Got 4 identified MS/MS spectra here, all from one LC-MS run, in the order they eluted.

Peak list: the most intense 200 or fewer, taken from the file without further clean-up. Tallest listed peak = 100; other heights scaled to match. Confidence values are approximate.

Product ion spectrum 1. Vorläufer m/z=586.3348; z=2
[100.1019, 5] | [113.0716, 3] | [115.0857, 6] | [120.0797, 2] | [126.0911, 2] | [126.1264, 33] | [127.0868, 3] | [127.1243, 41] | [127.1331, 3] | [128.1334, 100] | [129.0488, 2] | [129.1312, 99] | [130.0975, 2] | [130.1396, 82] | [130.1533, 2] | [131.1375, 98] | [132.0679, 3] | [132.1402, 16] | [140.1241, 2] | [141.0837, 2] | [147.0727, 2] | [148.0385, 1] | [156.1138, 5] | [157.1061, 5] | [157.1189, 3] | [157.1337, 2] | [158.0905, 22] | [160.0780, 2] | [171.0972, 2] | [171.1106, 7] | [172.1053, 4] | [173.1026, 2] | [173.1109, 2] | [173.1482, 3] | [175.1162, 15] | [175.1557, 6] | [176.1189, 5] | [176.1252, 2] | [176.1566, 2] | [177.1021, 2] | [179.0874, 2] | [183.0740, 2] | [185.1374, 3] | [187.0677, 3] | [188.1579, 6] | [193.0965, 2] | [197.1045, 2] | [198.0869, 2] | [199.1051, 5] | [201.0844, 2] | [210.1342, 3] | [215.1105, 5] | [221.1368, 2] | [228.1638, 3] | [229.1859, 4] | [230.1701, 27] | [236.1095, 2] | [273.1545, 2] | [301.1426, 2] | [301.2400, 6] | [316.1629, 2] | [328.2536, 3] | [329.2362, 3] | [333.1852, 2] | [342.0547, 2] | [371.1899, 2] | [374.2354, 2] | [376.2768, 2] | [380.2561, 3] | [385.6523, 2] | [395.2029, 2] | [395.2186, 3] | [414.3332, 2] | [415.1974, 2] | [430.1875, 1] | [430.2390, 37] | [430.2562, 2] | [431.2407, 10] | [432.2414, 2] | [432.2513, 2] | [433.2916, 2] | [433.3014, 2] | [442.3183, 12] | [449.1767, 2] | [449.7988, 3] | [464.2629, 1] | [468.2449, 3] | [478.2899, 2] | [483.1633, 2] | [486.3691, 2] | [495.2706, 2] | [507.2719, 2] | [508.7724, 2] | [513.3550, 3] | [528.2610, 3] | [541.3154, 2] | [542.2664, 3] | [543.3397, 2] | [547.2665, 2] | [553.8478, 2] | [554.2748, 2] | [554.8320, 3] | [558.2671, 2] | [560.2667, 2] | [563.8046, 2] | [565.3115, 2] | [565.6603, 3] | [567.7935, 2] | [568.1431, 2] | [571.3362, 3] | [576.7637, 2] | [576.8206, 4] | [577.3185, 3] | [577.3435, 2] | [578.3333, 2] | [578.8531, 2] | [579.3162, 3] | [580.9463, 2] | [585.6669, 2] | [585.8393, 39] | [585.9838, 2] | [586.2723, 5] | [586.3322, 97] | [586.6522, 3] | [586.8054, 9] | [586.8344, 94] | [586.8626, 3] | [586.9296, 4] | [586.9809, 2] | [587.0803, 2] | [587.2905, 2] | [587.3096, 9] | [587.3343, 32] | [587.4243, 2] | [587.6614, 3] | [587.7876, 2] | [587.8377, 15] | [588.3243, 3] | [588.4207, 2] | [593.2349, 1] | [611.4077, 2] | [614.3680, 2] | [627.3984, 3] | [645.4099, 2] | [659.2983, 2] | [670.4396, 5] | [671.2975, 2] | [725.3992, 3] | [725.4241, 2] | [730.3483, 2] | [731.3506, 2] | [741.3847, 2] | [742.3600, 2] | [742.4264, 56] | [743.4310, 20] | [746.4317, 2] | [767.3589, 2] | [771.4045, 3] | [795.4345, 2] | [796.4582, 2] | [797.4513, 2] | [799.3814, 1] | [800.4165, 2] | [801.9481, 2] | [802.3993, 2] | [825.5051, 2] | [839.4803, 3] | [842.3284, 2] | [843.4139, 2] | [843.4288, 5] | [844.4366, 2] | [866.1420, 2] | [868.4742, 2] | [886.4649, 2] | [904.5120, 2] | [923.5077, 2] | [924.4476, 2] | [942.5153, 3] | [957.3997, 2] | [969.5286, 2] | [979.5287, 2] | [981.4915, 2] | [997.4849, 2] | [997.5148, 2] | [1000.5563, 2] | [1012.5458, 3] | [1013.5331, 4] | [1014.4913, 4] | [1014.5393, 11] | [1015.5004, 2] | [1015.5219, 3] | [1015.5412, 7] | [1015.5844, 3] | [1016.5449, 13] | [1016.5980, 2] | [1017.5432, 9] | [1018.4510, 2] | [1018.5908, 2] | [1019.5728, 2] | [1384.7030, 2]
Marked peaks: 175.1162 y1 +R, 333.1852 y3 +TG, 430.2390 y4 +P, 659.2983 y6 +ND, 730.3483 y7 +A, 843.4288 y8 +L, 329.2362 b1 +[TMT6plex]-V, 442.3183 b2 +L, 513.3550 b3 +A, 627.3984 b4 +N, 742.4264 b5 +D, 839.4803 b6 +P, 157.1061 y1-H2O, 158.0905 y1-NH3, 215.1105 y2-NH3, 316.1629 y3-NH3, 725.3992 b5-NH3, 923.5077 b7-NH3, 979.5287 b8-H2O, 301.2400 a1, 414.3332 a2, 586.3322 p(2+), 230.1701 cleaved tag, 126.1264 reporter ion, 127.1243 reporter ion, 127.1331 reporter ion, 128.1334 reporter ion, 129.1312 reporter ion, 130.1396 reporter ion, 131.1375 reporter ion, 132.1402 reporter ion M+1, 176.1189 y1 M+1, 431.2407 y4 M+1, 432.2414 y4 M+2, 586.8344 p(2+) M+1, 731.3506 y7 M+1, 743.4310 b5 M+1, 844.4366 y8 M+1
ID: [TMT6plex]-VLANDPTGR (high, 99%)
Modified residues: a TMT 6/10/11-plex tag on the N-terminus; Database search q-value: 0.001; Source protein: Sperm-associated antigen 6 (HaLaN_23544, A0A699ZWJ8); Order taken from the database: T7-G8

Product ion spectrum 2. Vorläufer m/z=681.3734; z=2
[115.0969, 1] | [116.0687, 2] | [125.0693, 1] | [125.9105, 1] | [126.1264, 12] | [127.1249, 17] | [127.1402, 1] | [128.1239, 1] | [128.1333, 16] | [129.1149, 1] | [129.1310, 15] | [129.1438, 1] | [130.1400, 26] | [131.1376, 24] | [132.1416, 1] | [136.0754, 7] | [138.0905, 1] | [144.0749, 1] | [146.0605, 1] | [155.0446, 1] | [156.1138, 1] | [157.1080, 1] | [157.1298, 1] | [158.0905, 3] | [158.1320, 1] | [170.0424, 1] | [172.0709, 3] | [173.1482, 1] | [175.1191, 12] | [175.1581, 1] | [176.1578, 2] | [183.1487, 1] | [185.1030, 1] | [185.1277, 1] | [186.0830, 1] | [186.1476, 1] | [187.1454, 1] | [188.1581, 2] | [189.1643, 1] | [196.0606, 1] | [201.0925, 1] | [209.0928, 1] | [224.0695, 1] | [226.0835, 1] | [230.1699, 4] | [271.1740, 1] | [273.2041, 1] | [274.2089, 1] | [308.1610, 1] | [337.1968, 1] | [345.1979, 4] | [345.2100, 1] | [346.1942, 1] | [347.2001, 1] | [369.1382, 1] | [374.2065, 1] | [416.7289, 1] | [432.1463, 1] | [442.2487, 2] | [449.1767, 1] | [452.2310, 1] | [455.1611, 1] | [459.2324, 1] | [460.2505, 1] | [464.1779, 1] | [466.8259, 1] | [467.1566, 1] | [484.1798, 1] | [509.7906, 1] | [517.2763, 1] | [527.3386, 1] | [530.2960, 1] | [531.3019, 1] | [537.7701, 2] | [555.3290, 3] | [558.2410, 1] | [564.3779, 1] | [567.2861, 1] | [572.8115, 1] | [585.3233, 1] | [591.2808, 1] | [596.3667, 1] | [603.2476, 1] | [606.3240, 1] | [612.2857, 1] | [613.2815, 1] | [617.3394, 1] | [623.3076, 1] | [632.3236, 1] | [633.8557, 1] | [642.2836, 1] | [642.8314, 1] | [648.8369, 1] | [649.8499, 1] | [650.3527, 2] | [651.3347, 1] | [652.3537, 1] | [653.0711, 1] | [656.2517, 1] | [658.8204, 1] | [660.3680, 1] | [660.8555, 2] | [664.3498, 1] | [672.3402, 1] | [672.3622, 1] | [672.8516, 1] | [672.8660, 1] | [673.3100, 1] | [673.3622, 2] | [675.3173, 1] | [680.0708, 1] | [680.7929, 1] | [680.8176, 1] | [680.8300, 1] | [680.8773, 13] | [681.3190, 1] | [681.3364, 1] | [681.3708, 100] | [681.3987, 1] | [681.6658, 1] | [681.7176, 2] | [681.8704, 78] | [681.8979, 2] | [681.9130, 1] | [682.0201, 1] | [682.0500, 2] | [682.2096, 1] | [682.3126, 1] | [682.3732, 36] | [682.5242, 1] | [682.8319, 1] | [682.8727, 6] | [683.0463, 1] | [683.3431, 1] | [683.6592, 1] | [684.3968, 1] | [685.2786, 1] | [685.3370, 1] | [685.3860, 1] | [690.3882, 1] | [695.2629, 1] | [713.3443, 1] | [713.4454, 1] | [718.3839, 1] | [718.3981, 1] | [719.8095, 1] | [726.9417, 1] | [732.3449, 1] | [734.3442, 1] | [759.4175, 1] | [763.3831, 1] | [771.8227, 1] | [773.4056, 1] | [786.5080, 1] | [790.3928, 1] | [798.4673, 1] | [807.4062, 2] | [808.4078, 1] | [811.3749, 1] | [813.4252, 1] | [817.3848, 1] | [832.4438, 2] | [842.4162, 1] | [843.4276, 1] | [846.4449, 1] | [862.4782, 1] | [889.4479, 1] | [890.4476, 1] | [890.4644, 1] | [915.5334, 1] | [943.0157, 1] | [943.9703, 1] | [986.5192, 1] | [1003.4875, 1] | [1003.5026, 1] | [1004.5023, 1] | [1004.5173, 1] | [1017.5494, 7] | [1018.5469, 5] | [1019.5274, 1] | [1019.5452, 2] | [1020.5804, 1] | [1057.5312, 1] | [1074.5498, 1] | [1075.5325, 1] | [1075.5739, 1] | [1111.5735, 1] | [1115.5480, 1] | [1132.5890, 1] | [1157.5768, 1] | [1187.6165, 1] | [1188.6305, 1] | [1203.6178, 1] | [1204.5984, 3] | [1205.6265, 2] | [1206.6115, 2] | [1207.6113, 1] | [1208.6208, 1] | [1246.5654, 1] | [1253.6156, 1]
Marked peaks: 175.1191 y1 +R, 530.2960 y5, 807.4062 y7 +YN, 1017.5494 y9 +PL, 345.1979 b1 +[TMT6plex]-D, 442.2487 b2 +P, 555.3290 b3 +L, 718.3981 b4 +Y, 832.4438 b5 +N, 889.4479 b6 +G, 1003.4875 b7 +N, 1074.5498 b8 +A, 1187.6165 b9 +I, 157.1080 y1-H2O, 158.0905 y1-NH3, 271.1740 y2-NH3, 790.3928 y7-NH3, 452.2310 y8-NH3(2+), 1057.5312 b8-NH3, 527.3386 a3, 672.3622 p-H2O(2+), 672.8516 p-NH3(2+), 681.3708 p(2+), 374.2065 internal-PLY, 449.1767 internal-YNGN, 136.0754 imm Y, 230.1699 cleaved tag, 126.1264 reporter ion, 127.1249 reporter ion, 128.1239 reporter ion, 128.1333 reporter ion, 129.1310 reporter ion, 129.1438 reporter ion, 130.1400 reporter ion, 131.1376 reporter ion, 132.1416 reporter ion M+1, 531.3019 y5 M+1, 672.8660 p-H2O(2+) M+1, 808.4078 y7 M+1, 890.4476 b6 M+1, 1018.5469 y9 M+1, 1019.5452 y9 M+2
ID: [TMT6plex]-DPLYNGNAIR (high, 99%)
Modified residues: a TMT 6/10/11-plex tag on the N-terminus; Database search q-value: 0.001; Source protein: Selenoprotein O (HaLaN_04255, A0A699YS90); Order taken from the database: none

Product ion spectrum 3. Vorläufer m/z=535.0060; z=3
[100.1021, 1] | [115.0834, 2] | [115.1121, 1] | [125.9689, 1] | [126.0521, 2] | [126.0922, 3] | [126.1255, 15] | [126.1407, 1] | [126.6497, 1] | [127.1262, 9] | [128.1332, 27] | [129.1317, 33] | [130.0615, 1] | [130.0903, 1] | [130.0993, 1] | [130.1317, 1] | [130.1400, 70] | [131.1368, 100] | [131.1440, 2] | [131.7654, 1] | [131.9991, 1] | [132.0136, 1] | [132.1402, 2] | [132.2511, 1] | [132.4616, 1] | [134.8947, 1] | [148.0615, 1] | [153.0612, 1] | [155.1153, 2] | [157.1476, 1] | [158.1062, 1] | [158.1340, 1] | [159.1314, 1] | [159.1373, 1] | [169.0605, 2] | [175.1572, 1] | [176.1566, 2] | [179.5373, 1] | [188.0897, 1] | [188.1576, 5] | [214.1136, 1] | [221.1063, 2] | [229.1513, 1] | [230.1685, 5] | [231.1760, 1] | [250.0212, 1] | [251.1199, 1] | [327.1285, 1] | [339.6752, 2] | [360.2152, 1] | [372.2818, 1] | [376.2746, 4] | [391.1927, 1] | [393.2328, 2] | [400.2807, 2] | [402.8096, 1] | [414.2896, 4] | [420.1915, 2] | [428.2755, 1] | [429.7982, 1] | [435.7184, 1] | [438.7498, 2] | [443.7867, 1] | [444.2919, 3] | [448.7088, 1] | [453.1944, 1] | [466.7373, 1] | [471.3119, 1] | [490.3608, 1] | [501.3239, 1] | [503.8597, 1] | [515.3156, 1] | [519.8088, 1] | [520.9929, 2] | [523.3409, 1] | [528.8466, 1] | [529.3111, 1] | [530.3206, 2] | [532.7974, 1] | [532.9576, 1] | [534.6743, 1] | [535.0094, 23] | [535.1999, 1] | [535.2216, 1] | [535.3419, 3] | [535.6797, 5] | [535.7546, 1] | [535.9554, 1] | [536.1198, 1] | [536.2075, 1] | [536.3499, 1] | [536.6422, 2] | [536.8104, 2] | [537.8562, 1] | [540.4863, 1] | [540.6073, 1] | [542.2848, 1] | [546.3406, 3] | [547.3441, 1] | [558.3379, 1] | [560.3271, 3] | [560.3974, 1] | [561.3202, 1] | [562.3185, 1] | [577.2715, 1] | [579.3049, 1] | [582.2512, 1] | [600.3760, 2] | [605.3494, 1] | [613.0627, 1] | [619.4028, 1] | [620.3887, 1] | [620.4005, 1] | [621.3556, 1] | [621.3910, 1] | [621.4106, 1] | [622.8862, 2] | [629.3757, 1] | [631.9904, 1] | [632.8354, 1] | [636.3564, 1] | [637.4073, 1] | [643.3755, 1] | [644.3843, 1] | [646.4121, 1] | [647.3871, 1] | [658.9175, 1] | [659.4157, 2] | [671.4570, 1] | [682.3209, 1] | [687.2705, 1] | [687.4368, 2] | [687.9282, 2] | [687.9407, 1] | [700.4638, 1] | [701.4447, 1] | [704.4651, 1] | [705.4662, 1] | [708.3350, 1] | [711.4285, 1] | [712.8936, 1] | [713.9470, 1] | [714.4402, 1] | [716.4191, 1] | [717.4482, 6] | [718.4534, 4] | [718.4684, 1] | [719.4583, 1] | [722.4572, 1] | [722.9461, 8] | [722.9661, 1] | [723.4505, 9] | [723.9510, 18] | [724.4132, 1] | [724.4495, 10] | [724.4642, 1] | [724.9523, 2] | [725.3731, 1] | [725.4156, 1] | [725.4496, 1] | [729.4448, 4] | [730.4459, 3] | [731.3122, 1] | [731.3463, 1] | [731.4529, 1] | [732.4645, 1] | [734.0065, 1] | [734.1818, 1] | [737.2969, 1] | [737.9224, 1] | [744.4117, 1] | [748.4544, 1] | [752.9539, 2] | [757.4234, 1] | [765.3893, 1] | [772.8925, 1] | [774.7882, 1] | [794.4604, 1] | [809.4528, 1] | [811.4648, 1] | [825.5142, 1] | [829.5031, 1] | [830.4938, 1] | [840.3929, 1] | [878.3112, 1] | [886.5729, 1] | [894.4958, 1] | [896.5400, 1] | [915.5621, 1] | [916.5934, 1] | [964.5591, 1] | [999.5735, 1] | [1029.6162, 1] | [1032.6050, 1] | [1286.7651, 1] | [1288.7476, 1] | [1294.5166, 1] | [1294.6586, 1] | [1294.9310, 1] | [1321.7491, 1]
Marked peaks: 376.2746 y1 +K[TMT6plex], 523.3409 y2 +F, 620.3887 y3 +P, 717.4482 y4 +P, 537.8562 y5(2+) +K[TMT6plex], 658.9175 y7(2+) +IE, 400.2807 b2 +[TMT6plex]-GI, 529.3111 b3 +E, 886.5729 b4 +K[TMT6plex], 443.7867 b4(2+), 372.2818 a2, 501.3239 a3, 535.0094 p(3+), 230.1685 cleaved tag, 126.1255 reporter ion, 127.1262 reporter ion, 128.1332 reporter ion, 129.1317 reporter ion, 130.1317 reporter ion, 130.1400 reporter ion, 131.1368 reporter ion, 131.1440 reporter ion, 535.3419 p(3+) M+1, 659.4157 y7(2+) M+1, 718.4534 y4 M+1, 719.4583 y4 M+2
ID: [TMT6plex]-GIEK[TMT6plex]PPFK[TMT6plex] (fairly high, 90%)
Modified residues: a TMT 6/10/11-plex tag on the N-terminus, a TMT 6/10/11-plex tag on K4 and a TMT 6/10/11-plex tag on K8; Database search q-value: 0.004; Source protein: PSP domain-containing protein (HaLaN_23485, A0A6A0A1D5); Order taken from the database: none

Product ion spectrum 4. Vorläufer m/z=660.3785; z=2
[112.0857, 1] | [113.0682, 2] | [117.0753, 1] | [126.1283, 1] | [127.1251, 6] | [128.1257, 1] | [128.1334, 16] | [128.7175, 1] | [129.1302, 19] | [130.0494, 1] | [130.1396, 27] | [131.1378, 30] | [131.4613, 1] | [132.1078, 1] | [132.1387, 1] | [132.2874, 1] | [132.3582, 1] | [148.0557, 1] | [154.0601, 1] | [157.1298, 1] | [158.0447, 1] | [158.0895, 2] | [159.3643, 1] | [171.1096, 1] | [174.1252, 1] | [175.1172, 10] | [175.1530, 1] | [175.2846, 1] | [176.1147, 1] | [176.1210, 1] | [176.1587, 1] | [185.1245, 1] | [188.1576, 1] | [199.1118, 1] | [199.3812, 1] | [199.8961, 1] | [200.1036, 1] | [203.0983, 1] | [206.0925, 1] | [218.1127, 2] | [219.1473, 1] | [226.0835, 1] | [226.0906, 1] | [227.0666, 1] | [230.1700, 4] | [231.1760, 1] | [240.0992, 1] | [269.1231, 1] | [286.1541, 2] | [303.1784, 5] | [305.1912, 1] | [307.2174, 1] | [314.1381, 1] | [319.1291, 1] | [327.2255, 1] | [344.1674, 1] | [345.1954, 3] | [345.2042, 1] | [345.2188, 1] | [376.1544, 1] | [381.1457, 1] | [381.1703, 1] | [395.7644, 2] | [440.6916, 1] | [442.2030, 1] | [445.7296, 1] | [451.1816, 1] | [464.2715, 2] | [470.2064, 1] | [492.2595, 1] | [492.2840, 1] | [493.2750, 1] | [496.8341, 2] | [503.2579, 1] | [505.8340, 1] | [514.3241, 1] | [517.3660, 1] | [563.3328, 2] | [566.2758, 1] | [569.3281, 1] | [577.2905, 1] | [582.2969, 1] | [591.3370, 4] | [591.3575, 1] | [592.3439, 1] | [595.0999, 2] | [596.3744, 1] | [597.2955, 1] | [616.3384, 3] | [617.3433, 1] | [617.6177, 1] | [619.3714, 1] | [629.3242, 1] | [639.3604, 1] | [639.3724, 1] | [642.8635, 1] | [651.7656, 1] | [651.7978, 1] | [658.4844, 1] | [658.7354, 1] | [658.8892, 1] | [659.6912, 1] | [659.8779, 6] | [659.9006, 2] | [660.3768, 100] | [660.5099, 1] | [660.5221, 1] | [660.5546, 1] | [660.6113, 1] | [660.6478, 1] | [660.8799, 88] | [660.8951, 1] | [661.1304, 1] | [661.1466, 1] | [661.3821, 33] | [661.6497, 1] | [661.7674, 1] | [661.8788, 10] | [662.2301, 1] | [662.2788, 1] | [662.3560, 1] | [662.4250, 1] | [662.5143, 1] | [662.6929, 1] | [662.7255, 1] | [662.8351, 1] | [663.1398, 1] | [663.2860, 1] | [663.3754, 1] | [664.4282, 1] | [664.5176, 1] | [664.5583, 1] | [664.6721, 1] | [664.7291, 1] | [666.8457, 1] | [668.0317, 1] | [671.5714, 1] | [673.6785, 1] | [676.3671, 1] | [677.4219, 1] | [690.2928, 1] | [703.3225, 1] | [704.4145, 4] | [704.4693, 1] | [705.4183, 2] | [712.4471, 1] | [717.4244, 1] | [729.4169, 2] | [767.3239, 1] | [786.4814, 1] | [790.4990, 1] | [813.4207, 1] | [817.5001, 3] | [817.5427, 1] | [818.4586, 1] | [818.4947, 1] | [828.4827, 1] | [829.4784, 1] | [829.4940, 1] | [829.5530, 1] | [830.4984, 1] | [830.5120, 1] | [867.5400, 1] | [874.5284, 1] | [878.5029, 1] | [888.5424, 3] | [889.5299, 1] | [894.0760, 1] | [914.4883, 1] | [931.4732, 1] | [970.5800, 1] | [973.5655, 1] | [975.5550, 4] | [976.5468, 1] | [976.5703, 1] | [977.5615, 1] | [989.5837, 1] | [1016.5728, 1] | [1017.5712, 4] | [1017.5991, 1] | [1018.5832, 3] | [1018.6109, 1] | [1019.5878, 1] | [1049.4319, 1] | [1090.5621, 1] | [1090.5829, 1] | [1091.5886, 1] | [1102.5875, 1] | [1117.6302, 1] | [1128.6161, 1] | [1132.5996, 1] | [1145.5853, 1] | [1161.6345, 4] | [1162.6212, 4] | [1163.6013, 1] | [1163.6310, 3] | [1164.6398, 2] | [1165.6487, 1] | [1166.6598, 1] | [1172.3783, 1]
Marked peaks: 175.1172 y1 +R, 303.1784 y2 +Q, 503.2579 y4 +AE, 616.3384 y5 +L, 729.4169 y6 +L, 828.4827 y7 +V, 975.5550 y8 +F, 345.1954 b1 +[TMT6plex]-D, 492.2595 b2 +F, 591.3370 b3 +V, 704.4145 b4 +L, 817.5001 b5 +L, 888.5424 b6 +A, 1017.5712 b7 +E, 158.0895 y1-NH3, 286.1541 y2-NH3, 1128.6161 b8-NH3, 464.2715 a2, 563.3328 a3, 989.5837 a7, 660.3768 p(2+), 112.0857 imm R-NH3, 230.1700 cleaved tag, 126.1283 reporter ion, 127.1251 reporter ion, 128.1257 reporter ion, 128.1334 reporter ion, 129.1302 reporter ion, 130.1396 reporter ion, 131.1378 reporter ion, 231.1760 cleaved tag M+1, 592.3439 b3 M+1, 617.3433 y5 M+1, 705.4183 b4 M+1, 1018.5832 b7 M+1, 1019.5878 b7 M+2
ID: [TMT6plex]-DFVLLAEQR (high, 99%)
Modified residues: a TMT 6/10/11-plex tag on the N-terminus; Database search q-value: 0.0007; Order taken from the database: none

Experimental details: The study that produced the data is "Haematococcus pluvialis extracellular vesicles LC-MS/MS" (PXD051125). Recorded for this sample: organism: Haematococcus pluvialis; material: extracellular vesicles from culture medium; treatment: high light (350 µmol/m2/s) and sodium acetate (45 mM) stress; extract: exosome protein extraction kit, tryptic peptides; method: TMT labelling, HPLC fractionation, LC-MS/MS. The digest was prepared with trypsin.